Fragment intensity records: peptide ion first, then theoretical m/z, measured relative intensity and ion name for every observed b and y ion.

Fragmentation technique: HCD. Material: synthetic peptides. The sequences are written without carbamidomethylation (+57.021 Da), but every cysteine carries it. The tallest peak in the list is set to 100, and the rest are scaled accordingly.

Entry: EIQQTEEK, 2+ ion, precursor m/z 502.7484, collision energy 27
147.1128=15%(y1) 243.1339=12%(b2) 276.1554=36%(y2) 381.6851=28%(y6^2) 405.1980=14%(y3) 438.2271=10%(y7^2) 506.2457=75%(y4) 634.3043=84%(y5)
762.3629=100%(y6)

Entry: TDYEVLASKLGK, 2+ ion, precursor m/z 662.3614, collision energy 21
147.1128=5%(y1) 204.1343=12%(y2) 217.0819=5%(b2) 317.2183=12%(y3) 380.1452=12%(b3) 445.3133=4%(y4) 509.1878=39%(b4) 532.3453=24%(y5)
554.3240=100%(y10^2) 603.3824=53%(y6) 608.2562=41%(b5) 611.8375=5%(y11^2) 716.4665=74%(y7) 721.3403=21%(b6) 792.3774=12%(b7) 815.5349=42%(y8)
944.5775=24%(y9) 1007.5044=4%(b9) 1107.6409=15%(y10) 1120.5885=13%(b10)

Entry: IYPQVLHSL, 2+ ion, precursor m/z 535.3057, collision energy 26
219.1339=3%(y2) 277.1547=15%(b2) 356.1928=5%(y3) 397.2320=100%(y7^2) 469.2769=3%(y4) 478.7636=8%(y8^2) 568.3453=4%(y5) 696.4039=3%(y6)
793.4567=59%(y7) 956.5200=2%(y8)

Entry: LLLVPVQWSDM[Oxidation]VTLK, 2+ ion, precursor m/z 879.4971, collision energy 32
147.1128=7%(y1) 227.1754=100%(b2) 260.1969=5%(y2) 340.2595=66%(b3) 361.2445=5%(y3) 439.3279=4%(b4) 460.3130=1%(y4) 562.2762=2%(y9^2)
607.3484=6%(y5) 660.3369=16%(y11^2) 709.8710=5%(y12^2) 722.3753=4%(y6) 809.4073=10%(y7) 995.4866=13%(y8) 1123.5452=8%(y9) 1222.6136=4%(y10)
1319.6664=54%(y11) 1418.7349=4%(y12)

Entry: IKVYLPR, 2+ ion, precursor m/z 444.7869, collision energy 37
175.1190=7%(y1) 242.1863=8%(b2) 272.1717=15%(y2) 341.2547=5%(b3) 385.2558=8%(y3) 388.2449=6%(y6^2) 504.3181=1%(b4) 548.3191=60%(y4)
647.3875=100%(y5) 775.4825=12%(y6)

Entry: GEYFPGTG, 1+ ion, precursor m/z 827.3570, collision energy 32
177.0870=10%(y2) 187.0713=12%(b2) 234.1084=6%(y3) 331.1612=100%(y4) 350.1347=37%(b3) 478.2296=12%(y5) 497.2031=1%(b4)

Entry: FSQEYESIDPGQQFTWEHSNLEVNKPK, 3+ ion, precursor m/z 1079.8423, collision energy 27
235.1077=2%(b2) 244.1656=5%(y2) 363.1663=4%(b3) 372.2605=2%(y3) 486.3035=3%(y4) 492.2089=12%(b4) 583.3198=2%(y10^2) 585.3719=3%(y5)
655.2722=6%(b5) 714.4145=2%(y6) 740.8808=1%(y12^2) 784.3148=5%(b6) 791.4046=3%(y13^2) 864.9388=2%(y14^2) 871.3469=3%(b7) 928.9681=2%(y15^2)
984.4309=3%(b8) 992.9974=1%(y16^2) 1021.5081=5%(y17^2) 1028.5735=3%(y9) 1070.0345=100%(y18^2) 1099.4579=6%(b9) 1127.5480=36%(y19^2) 1165.6324=4%(y10)
1184.0901=10%(y20^2) 1227.6061=23%(y21^2) 1292.1273=18%(y22^2) 1294.6750=2%(y11) 1373.6591=14%(y23^2) 1438.1803=6%(y24^2) 1480.7543=2%(y12) 1581.8020=2%(y13)

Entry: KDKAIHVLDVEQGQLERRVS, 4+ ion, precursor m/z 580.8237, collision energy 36
106.0499=3%(y1) 244.1292=6%(b2) 259.1639=6%(y4^2) 347.2057=21%(b6^2) 361.2194=2%(y3) 372.2242=2%(b3) 396.7400=19%(b7^2) 453.2820=4%(b8^2)
472.7672=4%(y8^2) 510.7955=5%(b9^2) 517.3205=6%(y4) 536.7965=16%(y9^2) 556.3453=2%(b5) 560.3297=3%(b10^2) 588.9832=14%(y15^3) 601.3178=13%(y10^2)
624.8510=2%(b11^2) 626.6779=2%(y16^3) 650.3569=6%(y17^3) 650.8521=46%(y11^2) 693.0553=10%(y18^3) 693.4042=21%(b6) 708.3655=62%(y12^2) 731.3976=17%(y19^3)
764.9075=100%(y13^2) 814.4418=39%(y14^2) 882.9712=17%(y15^2) 939.5132=5%(y16^2) 975.0318=3%(y17^2)

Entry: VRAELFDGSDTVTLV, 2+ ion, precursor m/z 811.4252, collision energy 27
231.1703=58%(y2) 256.1768=7%(b2) 327.2139=3%(b3) 332.2180=25%(y3) 431.2864=5%(y4) 456.2565=10%(b4) 545.7618=8%(b10^2) 569.3406=15%(b5)
596.2856=75%(b11^2) 645.8199=22%(b12^2) 696.3437=100%(b13^2) 716.4090=23%(b6) 752.8857=22%(b14^2) 831.4359=33%(b7) 888.4574=8%(b8) 975.4894=13%(b9)
1090.5164=32%(b10) 1191.5641=38%(b11) 1290.6324=73%(b12) 1391.6802=50%(b13)

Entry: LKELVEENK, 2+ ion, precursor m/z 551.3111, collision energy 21
147.1128=5%(y1) 242.1863=44%(b2) 261.1557=18%(y2) 371.2289=12%(b3) 390.1983=7%(y3) 484.3130=7%(b4) 494.7691=23%(y8^2) 519.2409=17%(y4)
583.3813=14%(b5) 618.3093=15%(y5) 712.4240=7%(b6) 731.3934=22%(y6) 841.4666=13%(b7) 860.4360=100%(y7) 955.5095=4%(b8)

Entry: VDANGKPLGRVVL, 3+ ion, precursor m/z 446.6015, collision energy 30
132.1019=5%(y1) 215.1026=18%(b2) 286.1397=1%(b3) 377.2527=10%(y7^2) 441.3002=3%(y8^2) 469.8109=3%(y9^2) 504.7829=3%(b10^2) 526.8324=6%(y10^2)
543.3613=9%(y5) 554.3171=6%(b11^2) 562.3510=22%(y11^2) 619.8644=48%(y12^2) 656.4454=7%(y6) 753.4981=100%(y7) 881.5931=2%(y8) 938.6146=4%(y9)

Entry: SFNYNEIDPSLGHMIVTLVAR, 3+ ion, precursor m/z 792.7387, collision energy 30
175.1190=8%(y1) 235.1077=20%(b2) 246.1561=2%(y2) 345.2245=3%(y3) 349.1506=13%(b3) 512.2140=3%(b4) 520.3077=7%(y9^2) 548.8184=5%(y10^2)
559.3562=5%(y5) 605.3605=2%(y11^2) 648.8765=5%(y12^2) 658.4246=9%(y6) 697.4028=100%(y13^2) 754.9163=24%(y14^2) 755.2995=2%(b6) 771.5087=14%(y7)
811.4584=19%(y15^2) 875.9797=14%(y16^2) 902.5492=16%(y8) 933.0011=24%(y17^2) 1014.5328=11%(y18^2) 1039.6082=8%(y9) 1071.5542=3%(y19^2) 1096.6295=20%(y10)
1209.7136=2%(y11) 1296.7456=2%(y12) 1393.7985=15%(y13) 1508.8253=3%(y14)

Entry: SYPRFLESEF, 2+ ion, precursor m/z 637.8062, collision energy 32
166.0863=88%(y1) 251.1026=16%(b2) 504.2565=13%(b4) 512.7585=3%(y8^2) 651.3250=7%(b5) 764.4090=19%(b6) 893.4516=48%(b7) 927.4570=6%(y7)
980.4836=23%(b8) 1024.5098=100%(y8) 1109.5262=46%(b9)